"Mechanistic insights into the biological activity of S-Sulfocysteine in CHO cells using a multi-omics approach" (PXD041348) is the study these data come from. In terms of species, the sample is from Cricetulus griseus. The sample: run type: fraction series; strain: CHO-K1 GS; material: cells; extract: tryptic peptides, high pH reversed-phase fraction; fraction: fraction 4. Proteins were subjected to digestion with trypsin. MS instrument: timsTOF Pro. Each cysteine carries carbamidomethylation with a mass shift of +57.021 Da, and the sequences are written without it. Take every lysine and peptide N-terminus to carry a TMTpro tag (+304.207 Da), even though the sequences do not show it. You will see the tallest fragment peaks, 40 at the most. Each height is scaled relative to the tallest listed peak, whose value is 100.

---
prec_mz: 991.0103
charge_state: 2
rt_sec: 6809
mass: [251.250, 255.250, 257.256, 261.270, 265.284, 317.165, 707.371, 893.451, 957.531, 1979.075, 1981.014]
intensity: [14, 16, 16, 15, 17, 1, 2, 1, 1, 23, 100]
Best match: CIEWMGGAGYTK
Certainty: 90%
Calculated mass: 1980.0094 Da; Explained intensity: 51%; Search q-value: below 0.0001; Precursor neutral mass: 1980.006 Da; Order taken from the database: C1-E3, G6-K12
Explained peaks:
  1981.014 prec
  707.371 b3
  957.531 y7
  893.451 b4